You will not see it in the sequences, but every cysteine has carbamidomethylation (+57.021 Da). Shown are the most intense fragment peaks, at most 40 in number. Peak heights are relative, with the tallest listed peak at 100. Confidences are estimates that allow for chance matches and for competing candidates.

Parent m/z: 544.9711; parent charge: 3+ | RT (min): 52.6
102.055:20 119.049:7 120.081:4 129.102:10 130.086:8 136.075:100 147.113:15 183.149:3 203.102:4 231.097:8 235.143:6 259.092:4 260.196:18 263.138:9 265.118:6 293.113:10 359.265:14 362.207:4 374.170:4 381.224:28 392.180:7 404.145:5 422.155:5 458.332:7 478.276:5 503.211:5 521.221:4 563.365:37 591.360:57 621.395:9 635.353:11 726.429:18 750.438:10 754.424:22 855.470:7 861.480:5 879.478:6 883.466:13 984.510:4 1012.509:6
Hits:
1. [Gln->pyro-Glu]-QLRPLYEEYVVLK (99%)
Formula: C78H121N17O21
Mass error: -0.5 ppm
Protein: Angiotensin-converting enzyme 2 (ACE2, Q9BYF1)
Residues: 175-187
Species: Homo sapiens
Neutral mass: 1631.891 Da
Assignments: 102.055 = imm. E, 129.102 = y1-H2O, 130.086 = y1-NH3, 136.075 = imm. Y, 147.113 = y1, 231.097 = EE-CO internal, 235.143 = YV-CO internal, 259.092 = EE internal, 260.196 = y2, 263.138 = YV internal, 265.118 = YE-CO internal, 293.113 = YE internal, 359.265 = y3, 362.207 = YVV internal, 374.170 = EYV-H2O internal, 381.224 = b3, 392.180 = EYV internal, 404.145 = YEE-H2O internal, 422.155 = YEE internal, 458.332 = y4, 478.276 = b4, 521.221 = EEYV internal, 563.365 = a5, 591.360 = b5, 621.395 = y5, 726.429 = a6, 750.438 = y6, 754.424 = b6, 855.470 = a7, 879.478 = y7, 883.466 = b7, 984.510 = a8, 1012.509 = b8

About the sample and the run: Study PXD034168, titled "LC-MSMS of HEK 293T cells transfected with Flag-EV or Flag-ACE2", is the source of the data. The sample was obtained from Homo sapiens. Sample conditions: strain: HEK293T; material: cell lysate; genotype: Flag-ACE2 overexpression; treatment: bait: Flag-ACE2; extract: anti-FLAG M2 immunoprecipitation, whole gel lane. The protein sample was treated with trypsin for digestion. Spectra from Q Exactive HF, fragmentation method HCD.